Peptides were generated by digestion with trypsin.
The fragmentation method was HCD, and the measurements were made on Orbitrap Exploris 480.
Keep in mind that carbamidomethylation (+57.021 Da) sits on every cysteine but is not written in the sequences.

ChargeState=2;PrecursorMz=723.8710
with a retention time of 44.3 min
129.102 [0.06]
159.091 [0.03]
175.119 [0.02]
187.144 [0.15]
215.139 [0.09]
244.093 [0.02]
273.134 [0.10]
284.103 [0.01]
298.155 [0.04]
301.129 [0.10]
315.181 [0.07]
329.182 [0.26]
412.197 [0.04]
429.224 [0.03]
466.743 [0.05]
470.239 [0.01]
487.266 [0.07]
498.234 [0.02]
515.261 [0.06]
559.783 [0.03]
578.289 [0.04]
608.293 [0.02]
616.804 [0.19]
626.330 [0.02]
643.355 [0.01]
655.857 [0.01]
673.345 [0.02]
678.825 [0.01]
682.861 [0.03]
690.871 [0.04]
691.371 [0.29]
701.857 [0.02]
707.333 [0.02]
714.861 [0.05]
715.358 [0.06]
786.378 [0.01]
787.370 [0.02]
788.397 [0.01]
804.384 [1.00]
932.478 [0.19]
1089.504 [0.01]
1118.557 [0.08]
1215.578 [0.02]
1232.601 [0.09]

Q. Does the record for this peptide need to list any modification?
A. No, there is none to report.

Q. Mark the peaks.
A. 804.384 [y8], 329.182 [b3], 932.478 [y9], 616.804 [y11++], 187.144 [a2], 301.129 [NW internal], 273.134 [NW-CO internal], 215.139 [b2], 1232.601 [y11], 1118.557 [y10], 315.181 [WK internal], 487.266 [a4], 515.261 [b4], 715.358 [prec-NH3++], 714.861 [prec-H2O++], 466.743 [y9++], 578.289 [y6], 429.224 [NWK internal], 559.783 [y10++], 159.091 [immonium W], 626.330 [b5-NH3], 673.345 [y12++], 175.119 [y1], 707.333 [y7], 498.234 [b4-NH3], 786.378 [y8-H2O], 643.355 [b5]

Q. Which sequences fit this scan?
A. TINWKPESTGTGR
Match confidence: 99%

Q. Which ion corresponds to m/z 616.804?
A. m/z 616.804 is assigned as y11++, that is, the last 11 residues (NWKPESTGTGR), charge 2+.

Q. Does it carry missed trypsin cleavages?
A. It has none.